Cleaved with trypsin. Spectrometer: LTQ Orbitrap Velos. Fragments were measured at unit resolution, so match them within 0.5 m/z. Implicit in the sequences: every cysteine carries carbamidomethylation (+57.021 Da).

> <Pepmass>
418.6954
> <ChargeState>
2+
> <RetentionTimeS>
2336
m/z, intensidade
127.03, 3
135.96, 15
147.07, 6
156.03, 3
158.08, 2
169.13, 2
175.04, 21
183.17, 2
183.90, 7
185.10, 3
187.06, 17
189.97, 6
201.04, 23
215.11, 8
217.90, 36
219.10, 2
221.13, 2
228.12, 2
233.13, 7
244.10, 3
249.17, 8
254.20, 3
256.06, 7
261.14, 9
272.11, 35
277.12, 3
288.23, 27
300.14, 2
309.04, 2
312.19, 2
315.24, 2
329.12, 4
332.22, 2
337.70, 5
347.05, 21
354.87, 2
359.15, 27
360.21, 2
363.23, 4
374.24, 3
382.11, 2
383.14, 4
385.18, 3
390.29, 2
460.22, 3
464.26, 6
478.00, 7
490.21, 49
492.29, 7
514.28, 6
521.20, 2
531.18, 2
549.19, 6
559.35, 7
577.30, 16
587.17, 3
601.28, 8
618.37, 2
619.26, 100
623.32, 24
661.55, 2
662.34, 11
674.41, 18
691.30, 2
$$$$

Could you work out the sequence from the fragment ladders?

Precursor m/z = 418.6954, charge = 2+, neutral mass = 835.376 Da.

The y ladder begins at 19.018 (water plus a proton) and is read from the C-terminus:
y1 175.04: +156.02 = R
y2 288.23: +113.19 = L/I
y3 359.15: +70.92 = A
y4 490.21: +131.06 = M
y5 619.26: +129.05 = E
End of the y ladder to MH+: 217.12 = a mass that would fit C(+57.02) + G

The b-ion series, read from the N-terminus, with a start of 1.007 (one proton):
b2 217.90: +216.89 = a mass that would fit C(+57.02) + G
b3 347.05: +129.15 = E
b4 478.00: +130.95 = M
b5 549.19: +71.19 = A
b6 662.34: +113.15 = L/I
From the last b ion to the whole peptide (MH+ - H2O): 156.03 = R

What the steps support is [216.89 Da]EMALR; they leave the rest open. Any L could be I.

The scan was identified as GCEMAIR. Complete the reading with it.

216.89: GC[Carbamidomethyl], 217.052 by calculation
The whole peptide comes to 835.368 Da, against 835.376 measured.

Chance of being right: 0.99
Peak annotations: 619.26 y5 | 490.21 y4 | 217.90 b2 | 288.23 y2 | 359.15 y3 | 175.04 y1 | 347.05 b3 | 662.34 b6 | 601.28 y5-H2O | 478.00 b4 | 189.97 a2 | 549.19 b5 | 329.12 b3-H2O | 360.21 y3 M+1